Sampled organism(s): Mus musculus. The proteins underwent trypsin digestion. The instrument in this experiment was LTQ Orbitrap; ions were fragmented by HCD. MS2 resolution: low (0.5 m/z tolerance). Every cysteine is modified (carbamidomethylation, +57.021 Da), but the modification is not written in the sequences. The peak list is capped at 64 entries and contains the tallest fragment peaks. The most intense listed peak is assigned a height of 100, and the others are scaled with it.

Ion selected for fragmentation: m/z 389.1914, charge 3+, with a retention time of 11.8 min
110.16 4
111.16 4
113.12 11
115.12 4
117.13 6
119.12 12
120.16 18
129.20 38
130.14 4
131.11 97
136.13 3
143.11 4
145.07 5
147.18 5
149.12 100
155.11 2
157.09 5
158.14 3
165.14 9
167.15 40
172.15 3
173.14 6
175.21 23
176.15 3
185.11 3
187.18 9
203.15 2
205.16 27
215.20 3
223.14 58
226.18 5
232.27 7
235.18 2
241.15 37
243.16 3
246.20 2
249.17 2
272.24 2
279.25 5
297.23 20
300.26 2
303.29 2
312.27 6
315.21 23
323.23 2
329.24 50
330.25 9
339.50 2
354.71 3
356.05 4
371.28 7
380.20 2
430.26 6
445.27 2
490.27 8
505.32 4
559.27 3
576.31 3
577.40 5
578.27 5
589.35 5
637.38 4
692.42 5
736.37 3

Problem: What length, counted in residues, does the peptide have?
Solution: A total of 11 residues.

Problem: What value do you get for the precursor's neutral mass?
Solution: Evaluating 3 × (m/z − 1.00728) gives 1164.552 Da.

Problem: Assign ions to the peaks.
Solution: 175.21 (y_1) | 329.24 (y_3) | 165.14 (y_3^2) | 430.26 (y_4) | 577.40 (y_5) | 692.42 (y_6) | 145.07 (b_2) | 589.35 (b_6) | 736.37 (b_7) | 120.16 (imm(F))

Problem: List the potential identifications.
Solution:
#1 GSSNKDFTPGR [99%]

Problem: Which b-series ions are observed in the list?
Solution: b2, b6 and b7.

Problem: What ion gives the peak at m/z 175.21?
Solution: What appears at m/z 175.21 is y_1, namely the last residue (R), charge 1+.

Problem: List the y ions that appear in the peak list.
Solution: y1, y3, y4, y5 and y6.